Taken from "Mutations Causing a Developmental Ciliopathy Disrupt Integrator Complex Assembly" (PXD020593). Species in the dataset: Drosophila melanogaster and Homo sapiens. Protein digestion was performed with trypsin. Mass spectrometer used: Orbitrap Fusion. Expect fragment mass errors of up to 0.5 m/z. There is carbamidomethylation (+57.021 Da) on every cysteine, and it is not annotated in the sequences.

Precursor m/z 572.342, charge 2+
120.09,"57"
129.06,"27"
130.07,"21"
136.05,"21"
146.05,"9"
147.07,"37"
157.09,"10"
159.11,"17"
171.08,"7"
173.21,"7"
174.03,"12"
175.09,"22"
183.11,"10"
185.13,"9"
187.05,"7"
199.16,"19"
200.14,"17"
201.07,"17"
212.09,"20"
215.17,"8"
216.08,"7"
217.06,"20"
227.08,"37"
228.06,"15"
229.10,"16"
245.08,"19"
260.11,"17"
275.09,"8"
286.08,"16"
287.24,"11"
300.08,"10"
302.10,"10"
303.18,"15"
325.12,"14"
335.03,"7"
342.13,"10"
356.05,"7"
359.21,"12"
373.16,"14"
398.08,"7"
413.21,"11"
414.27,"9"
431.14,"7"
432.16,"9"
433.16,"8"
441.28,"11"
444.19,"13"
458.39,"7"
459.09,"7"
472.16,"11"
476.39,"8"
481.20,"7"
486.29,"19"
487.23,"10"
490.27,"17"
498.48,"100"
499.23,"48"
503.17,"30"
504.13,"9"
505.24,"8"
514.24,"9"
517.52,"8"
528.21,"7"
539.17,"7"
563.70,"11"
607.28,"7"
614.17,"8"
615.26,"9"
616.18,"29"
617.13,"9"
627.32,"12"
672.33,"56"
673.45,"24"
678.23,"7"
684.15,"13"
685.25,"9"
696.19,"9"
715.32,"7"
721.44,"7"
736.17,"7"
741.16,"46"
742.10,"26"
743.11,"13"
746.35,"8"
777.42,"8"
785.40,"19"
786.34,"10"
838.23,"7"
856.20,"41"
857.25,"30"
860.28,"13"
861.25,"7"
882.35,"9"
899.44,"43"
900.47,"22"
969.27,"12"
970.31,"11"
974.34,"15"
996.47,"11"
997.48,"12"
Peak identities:
- 147.07: y1
- 260.11: y2
- 373.16: y3
- 486.29: y4
- 615.26: y5
- 672.33: y6
- 785.40: y7
- 899.44: y8
- 996.47: y9
- 245.08: b2
- 359.21: b3
- 472.16: b4
- 997.48: b9
- 129.06: y1-H2O
- 227.08: b2-H2O
- 342.13: b3-NH3
- 217.06: a2
- 444.19: a4
- 673.45: y6 M+1
- 786.34: y7 M+1
- 900.47: y8 M+1
Match: FPNIGELLLK (firm, 99%)
PTMs: none; Theoretical neutral mass: 1142.6699 Da; Explained intensity: 28%; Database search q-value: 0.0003; Protein match: Pre-mRNA-splicing factor CWC22 homolog (ncm, Q9VJ87); Protein positions: 483-492; Precursor neutral mass: 1142.669 Da; Residues whose order the peaks leave open: none